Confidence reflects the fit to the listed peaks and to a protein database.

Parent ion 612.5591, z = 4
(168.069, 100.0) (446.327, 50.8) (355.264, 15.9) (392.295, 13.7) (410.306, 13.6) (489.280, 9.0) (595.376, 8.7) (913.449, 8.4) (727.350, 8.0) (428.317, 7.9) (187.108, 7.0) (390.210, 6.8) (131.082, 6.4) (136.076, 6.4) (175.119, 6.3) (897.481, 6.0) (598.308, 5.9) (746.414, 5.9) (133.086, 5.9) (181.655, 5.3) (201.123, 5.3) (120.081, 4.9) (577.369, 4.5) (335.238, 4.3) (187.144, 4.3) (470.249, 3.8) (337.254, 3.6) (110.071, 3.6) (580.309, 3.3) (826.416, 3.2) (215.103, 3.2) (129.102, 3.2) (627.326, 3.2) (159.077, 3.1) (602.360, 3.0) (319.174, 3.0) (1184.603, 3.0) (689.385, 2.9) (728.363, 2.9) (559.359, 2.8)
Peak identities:
immonium H 110.071
immonium F 120.081
a2 131.082
immonium Y 136.076
b2 159.077
y1 175.119
y4 470.249
y5 598.308
y6 727.350
y7 826.416
y8 913.449
y11 1184.603
Call: SATFAVHAPFAYGTLSVEQGTHR - probable, 90%
Elemental formula: C110H163N31O33; Theoretical neutral mass: 2446.2030 Da; Mass error: +1.8 ppm; Bond coverage: 8 of 22; Protein: Peptide chain release factor 2 (prfB, P9WHG1); Location: 179-201; Observed mass: 2446.207 Da; Stretches of unproven order: S1-A2, T3-Y12, G13-L15, G20-H22

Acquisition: The specimen is from Mycobacterium tuberculosis H37Rv. The digest was prepared with trypsin. What were the spectra measured on? Orbitrap Eclipse.